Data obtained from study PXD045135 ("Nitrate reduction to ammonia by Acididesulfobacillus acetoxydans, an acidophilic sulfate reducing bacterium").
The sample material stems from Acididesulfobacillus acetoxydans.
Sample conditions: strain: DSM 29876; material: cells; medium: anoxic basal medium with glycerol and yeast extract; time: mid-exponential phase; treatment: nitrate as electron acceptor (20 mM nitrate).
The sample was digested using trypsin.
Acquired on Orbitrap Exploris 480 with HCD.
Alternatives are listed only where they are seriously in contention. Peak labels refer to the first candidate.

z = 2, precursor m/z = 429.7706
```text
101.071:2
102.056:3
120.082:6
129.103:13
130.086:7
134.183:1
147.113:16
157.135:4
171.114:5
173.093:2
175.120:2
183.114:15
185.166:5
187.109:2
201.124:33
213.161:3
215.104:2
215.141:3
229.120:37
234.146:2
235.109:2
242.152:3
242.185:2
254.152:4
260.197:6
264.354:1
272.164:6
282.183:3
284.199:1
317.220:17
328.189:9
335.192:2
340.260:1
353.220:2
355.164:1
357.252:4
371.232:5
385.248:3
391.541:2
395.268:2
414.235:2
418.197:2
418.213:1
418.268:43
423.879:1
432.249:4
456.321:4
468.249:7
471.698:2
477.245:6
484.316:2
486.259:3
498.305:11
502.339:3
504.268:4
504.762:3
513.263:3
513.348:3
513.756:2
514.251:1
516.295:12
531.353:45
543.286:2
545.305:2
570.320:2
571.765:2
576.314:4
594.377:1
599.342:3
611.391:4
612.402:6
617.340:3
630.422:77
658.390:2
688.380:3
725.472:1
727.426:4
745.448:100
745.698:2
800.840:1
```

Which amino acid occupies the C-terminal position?
It is lysine (K).

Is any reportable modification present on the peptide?
No.

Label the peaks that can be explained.
m/z 147.113: y1+ +K
m/z 260.197: y2+ +L
m/z 317.220: y3+ +G
m/z 418.268: y4+ +T
m/z 531.353: y5+ +L
m/z 630.422: y6+ +V
m/z 745.448: y7+ +D
m/z 229.120: b2+ +LD
m/z 328.189: b3+ +V
m/z 599.342: b6+ +LTG
m/z 129.103: y1-H2O+
m/z 130.086: y1-NH3+
m/z 513.348: y5-H2O+
m/z 201.124: a2+
m/z 171.114: int(GL)
m/z 185.166: int(VL-CO)
m/z 187.109: int(DV-CO)
m/z 213.161: int(VL)
m/z 215.104: int(DV)
m/z 215.141: int(LT)
m/z 254.152: int(LTG-H2O)
m/z 272.164: int(LTG)
m/z 371.232: int(VLTG)
m/z 385.248: int(LTGL)

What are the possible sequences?
LDVLTGLK (prob. 99%)
Likely interfering peptide: RLIDILEPTSK (3+, m/z 428.92): y2+ 234.146, y3+ 335.192, y4+ 432.249, b4+ 498.305, b5+ 611.391